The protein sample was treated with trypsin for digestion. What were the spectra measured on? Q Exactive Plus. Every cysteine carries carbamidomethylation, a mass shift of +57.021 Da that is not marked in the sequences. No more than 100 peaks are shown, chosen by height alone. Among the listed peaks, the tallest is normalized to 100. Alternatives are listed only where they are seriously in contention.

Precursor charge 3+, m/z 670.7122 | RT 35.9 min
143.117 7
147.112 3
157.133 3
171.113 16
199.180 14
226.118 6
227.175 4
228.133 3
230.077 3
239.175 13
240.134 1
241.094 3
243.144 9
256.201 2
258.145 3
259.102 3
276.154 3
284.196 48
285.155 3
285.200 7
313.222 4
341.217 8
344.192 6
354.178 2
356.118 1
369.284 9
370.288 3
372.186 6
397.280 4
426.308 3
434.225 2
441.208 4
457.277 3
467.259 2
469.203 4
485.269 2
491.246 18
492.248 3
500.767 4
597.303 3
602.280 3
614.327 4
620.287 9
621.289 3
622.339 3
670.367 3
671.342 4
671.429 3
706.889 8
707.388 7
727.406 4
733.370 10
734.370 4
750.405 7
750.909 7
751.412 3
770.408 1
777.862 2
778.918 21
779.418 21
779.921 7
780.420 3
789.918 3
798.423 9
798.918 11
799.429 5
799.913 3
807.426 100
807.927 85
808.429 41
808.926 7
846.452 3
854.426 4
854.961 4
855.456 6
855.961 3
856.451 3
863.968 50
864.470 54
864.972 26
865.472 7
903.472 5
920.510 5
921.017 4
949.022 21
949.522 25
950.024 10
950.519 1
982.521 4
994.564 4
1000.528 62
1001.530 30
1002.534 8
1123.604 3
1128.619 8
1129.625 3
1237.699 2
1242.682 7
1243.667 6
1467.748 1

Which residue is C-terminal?
The residue is lysine (K).

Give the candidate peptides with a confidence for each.
IGIIGGSGLNKPGILEGGTEK
Posterior probability: 99%

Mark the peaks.
143.117	a2
147.112	y1
171.113	b2
199.180	internal-II-CO
227.175	internal-II
228.133	internal-LN
243.144	internal-NK
256.201	a3
258.145	y2-H2O
259.102	internal-GGSG
276.154	y2
284.196	b3
285.155	internal-GLN
285.200	b3 iso1
341.217	internal-GIIG
369.284	a4
370.288	a4 iso1
372.186	internal-SGLN
397.280	b4
434.225	y4
491.246	y5
492.248	y5 iso1
500.767	y10++
602.280	y6-H2O
620.287	y6
621.289	y6 iso1
706.889	y14++
707.388	y14++ iso1
733.370	y7
734.370	y7 iso1
750.405	y15++
750.909	y15++ iso1
751.412	y15++ iso2
770.408	y16-NH3++
778.918	y16++
779.418	y16++ iso1
779.921	y16++ iso2
780.420	y16++ iso3
798.423	y17-H2O++
798.918	y17-NH3++
807.426	y17++
807.927	y17++ iso1
808.429	y17++ iso2
808.926	y17++ iso3
846.452	y8
854.961	y18-H2O++
855.456	y18-NH3++
855.961	y18-NH3++ iso1
863.968	y18++
864.470	y18++ iso1
864.972	y18++ iso2
865.472	y18++ iso3
903.472	y9
920.510	y19++
921.017	y19++ iso1
949.022	y20++
949.522	y20++ iso1
950.024	y20++ iso2
950.519	y20++ iso3
982.521	y10-H2O
1000.528	y10
1001.530	y10 iso1
1002.534	y10 iso2
1128.619	y11
1129.625	y11 iso1

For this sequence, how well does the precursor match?
Referenced to the computed m/z of 670.7125, the error is -0.5 ppm.

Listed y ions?
y1, y2, y4, y5, y6, y7, y8, y9, y10, y11, y14, y15, y16, y17, y18, y19 and y20.